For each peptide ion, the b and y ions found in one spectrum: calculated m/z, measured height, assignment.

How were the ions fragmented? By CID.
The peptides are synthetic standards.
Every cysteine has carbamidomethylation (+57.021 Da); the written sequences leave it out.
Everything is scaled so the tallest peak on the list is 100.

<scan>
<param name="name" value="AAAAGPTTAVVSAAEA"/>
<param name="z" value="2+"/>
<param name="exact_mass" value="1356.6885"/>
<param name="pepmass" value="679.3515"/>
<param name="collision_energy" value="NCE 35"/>
<mz_values>214.12 219.10 285.16 290.13 342.18 361.17 448.20 540.28 547.27 641.33 646.34 712.36 717.38 811.43 818.43 910.50 997.53 1016.53 1068.57 1073.55 1139.61 1144.58</mz_values>
<intensity_values>3 5 5 7 5 3 34 5 24 25 19 17 14 42 7 100 14 5 24 8 41 8</intensity_values>
<assignment>"b3" "y2" "b4" "y3" "b5" "y4" "y5" "b7" "y6" "b8" "y7" "b9" "y8" "b10" "y9" "b11" "b12" "y11" "b13" "y12" "b14" "y13"</assignment>
</scan>

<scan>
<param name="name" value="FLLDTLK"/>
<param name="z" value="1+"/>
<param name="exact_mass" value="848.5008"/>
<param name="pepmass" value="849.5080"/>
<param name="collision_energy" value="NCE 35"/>
<mz_values>260.20 261.16 361.24 374.24 476.27 489.27 589.36 590.32 702.44 703.40</mz_values>
<intensity_values>5 14 56 25 46 36 67 100 17 96</intensity_values>
<assignment>"y2" "b2" "y3" "b3" "y4" "b4" "y5" "b5" "y6" "b6"</assignment>
</scan>

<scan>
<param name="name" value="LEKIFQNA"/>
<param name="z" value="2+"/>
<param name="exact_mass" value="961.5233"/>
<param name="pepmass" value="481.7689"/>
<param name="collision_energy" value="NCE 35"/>
<mz_values>204.10 242.66 243.13 316.19 332.16 371.23 380.22 425.23 437.25 592.31 631.38 720.40 759.44 849.45 873.48</mz_values>
<intensity_values>28 2 49 6 32 20 8 4 84 22 44 100 56 9 1</intensity_values>
<assignment>"y2" "b4++" "b2" "b5++" "y3" "b3" "b6++" "y7++" "b7++" "y5" "b5" "y6" "b6" "y7" "b7"</assignment>
</scan>

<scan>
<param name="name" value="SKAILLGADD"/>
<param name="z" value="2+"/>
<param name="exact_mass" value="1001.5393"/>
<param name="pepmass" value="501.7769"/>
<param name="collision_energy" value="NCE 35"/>
<mz_values>216.13 249.07 287.17 313.72 320.11 342.23 377.13 377.74 400.26 435.26 458.26 490.21 513.34 603.30 626.42 683.45 716.38 754.48 787.42 869.51</mz_values>
<intensity_values>7 32 3 1 3 2 66 8 59 14 2 58 32 72 100 6 4 23 13 11</intensity_values>
<assignment>"b2" "y2" "b3" "b6++" "y3" "b7++" "y4" "b8++" "b4" "b9++" "y9++" "y5" "b5" "y6" "b6" "b7" "y7" "b8" "y8" "b9"</assignment>
</scan>

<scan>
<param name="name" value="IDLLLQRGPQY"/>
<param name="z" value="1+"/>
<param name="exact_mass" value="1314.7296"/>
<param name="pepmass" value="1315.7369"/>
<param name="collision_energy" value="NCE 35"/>
<mz_values>852.53 861.46 909.55 1087.63 1134.66</mz_values>
<intensity_values>6 1 2 100 11</intensity_values>
<assignment>"b7" "y7" "b8" "y9" "b10"</assignment>
</scan>

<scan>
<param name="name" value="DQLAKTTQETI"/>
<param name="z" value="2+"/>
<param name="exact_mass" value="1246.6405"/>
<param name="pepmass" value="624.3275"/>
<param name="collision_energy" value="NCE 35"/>
<mz_values>233.15 244.09 329.18 357.18 362.19 428.21 443.74 490.25 502.78 508.26 556.31 558.78 566.81 591.30 657.36 692.35 758.40 820.44 886.46 891.48 1004.56 1015.51 1116.55</mz_values>
<intensity_values>13 22 1 20 10 27 3 11 6 10 15 100 68 8 11 16 16 29 35 34 29 41 6</intensity_values>
<assignment>"y2" "b2" "b6++" "b3" "y3" "b4" "b8++" "y4" "y9++" "b9++" "b5" "b10++" "y10++" "y5" "b6" "y6" "b7" "y7" "b8" "y8" "y9" "b9" "b10"</assignment>
</scan>

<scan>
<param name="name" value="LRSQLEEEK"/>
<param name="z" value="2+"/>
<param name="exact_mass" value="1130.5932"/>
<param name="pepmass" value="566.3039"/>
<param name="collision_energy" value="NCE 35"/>
<mz_values>270.19 276.16 324.17 357.22 364.21 388.20 405.20 428.73 485.28 493.25 509.76 534.24 598.37 647.32 727.41 775.38 856.45 862.42 985.49</mz_values>
<intensity_values>4 20 2 1 1 4 9 2 8 5 4 20 16 4 49 2 100 14 57</intensity_values>
<assignment>"b2" "y2" "y5++" "b3" "b6++" "y6++" "y3" "b7++" "b4" "b8++" "y8++" "y4" "b5" "y5" "b6" "y6" "b7" "y7" "b8"</assignment>
</scan>

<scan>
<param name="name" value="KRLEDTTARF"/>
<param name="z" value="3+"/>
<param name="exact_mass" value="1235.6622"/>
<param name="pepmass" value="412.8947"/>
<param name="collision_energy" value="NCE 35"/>
<mz_values>166.09 247.64 264.17 285.20 298.16 322.19 372.21 393.22 398.29 476.74 494.27 527.33 536.30 554.79 595.32 642.36 710.35</mz_values>
<intensity_values>3 14 6 3 9 89 11 100 9 3 97 11 9 23 63 6 11</intensity_values>
<assignment>"y1" "y4++" "b4++" "b2" "y5++" "y2" "b6++" "y3" "b3" "y8++" "y4" "b4" "b9++" "y9++" "y5" "b5" "y6"</assignment>
</scan>

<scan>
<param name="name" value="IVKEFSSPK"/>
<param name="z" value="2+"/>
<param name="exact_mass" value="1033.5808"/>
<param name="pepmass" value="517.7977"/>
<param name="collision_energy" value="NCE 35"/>
<mz_values>213.16 244.17 331.20 341.25 411.72 418.23 461.26 470.30 565.30 617.37 694.34 704.40 791.43 822.44 888.48 921.50</mz_values>
<intensity_values>10 4 4 2 100 9 29 8 16 3 42 3 5 76 1 5</intensity_values>
<assignment>"b2" "y2" "y3" "b3" "y7++" "y4" "y8++" "b4" "y5" "b5" "y6" "b6" "b7" "y7" "b8" "y8"</assignment>
</scan>

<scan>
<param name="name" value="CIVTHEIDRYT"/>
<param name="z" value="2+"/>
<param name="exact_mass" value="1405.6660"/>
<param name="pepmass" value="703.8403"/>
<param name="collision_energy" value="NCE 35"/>
<mz_values>274.12 283.13 373.19 398.70 427.22 439.23 467.22 474.24 484.73 517.75 554.26 562.78 567.28 611.30 623.82 644.31 667.34 740.34 796.38 853.42 933.44 968.45 1034.49 1124.55 1133.56</mz_values>
<intensity_values>8 1 7 2 2 17 9 3 3 8 14 17 20 11 4 100 25 6 18 4 24 15 28 1 15</intensity_values>
<assignment>"b2" "y2" "b3" "y6++" "b7++" "y3" "y7++" "b4" "b8++" "y8++" "y4" "b9++" "y9++" "b5" "y10++" "b10++" "y5" "b6" "y6" "b7" "y7" "b8" "y8" "b9" "y9"</assignment>
</scan>

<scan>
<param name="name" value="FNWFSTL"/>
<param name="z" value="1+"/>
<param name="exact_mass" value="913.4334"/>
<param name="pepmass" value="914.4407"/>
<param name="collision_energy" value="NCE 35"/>
<mz_values>262.12 320.18 448.20 467.25 595.27 653.33 682.30 767.37 783.35</mz_values>
<intensity_values>6 3 77 13 97 61 55 6 100</intensity_values>
<assignment>"b2" "y3" "b3" "y4" "b4" "y5" "b5" "y6" "b6"</assignment>
</scan>